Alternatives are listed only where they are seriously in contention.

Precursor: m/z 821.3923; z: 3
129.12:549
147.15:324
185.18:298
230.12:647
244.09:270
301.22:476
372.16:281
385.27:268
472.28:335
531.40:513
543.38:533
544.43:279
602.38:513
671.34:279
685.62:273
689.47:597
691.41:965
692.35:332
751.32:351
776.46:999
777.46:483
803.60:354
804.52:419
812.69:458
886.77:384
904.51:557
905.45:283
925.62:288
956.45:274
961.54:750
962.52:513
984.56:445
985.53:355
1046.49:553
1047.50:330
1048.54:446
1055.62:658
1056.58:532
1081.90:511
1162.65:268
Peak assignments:
147.15: y(1) +K
531.40: y(5)
602.38: y(6) +A
689.47: y(7) +S
776.46: y(8) +S
904.51: y(10) +GA
961.54: y(11) +G
1048.54: y(12) +S
1162.65: y(14) +GG
886.77: y(21)++
1046.49: y(23)++ +YR
1081.90: y(24)++ +A
230.12: b(3) +N[Deamidated]GG
301.22: b(4) +A
372.16: b(5) +A
691.41: b(7) +YR
984.56: b(10) +PPV
1055.62: b(11) +A
751.32: b(17)++
129.12: y(1)-H2O
385.27: y(3)-H2O
692.35: b(7) M+1
777.46: y(8) M+1
905.45: y(10) M+1
962.52: y(11) M+1
985.53: b(10) M+1
1056.58: b(11) M+1
Match: N[Deamidated]GGAAYRPPVASTGGGSGGASSAGAQQK (prob. 0.95)
Chemical formula: C100H160N34O39
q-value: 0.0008
Precursor neutral mass: 2461.155 Da
Order not fixed by the main ion series: N1-G3, Y6-R7, P8-V10, S12-G14, G19-A20, G24-Q27

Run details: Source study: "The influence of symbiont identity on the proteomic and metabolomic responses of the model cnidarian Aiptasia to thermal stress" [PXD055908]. The specimen is from Exaiptasia diaphana. The sample: material: host tissue fraction (symbionts removed). Peptides were generated by digestion with trypsin. Instrument used: Orbitrap Fusion Lumos. Fragmentation used: HCD. Fragment masses are of low resolution, good to about 0.5 m/z.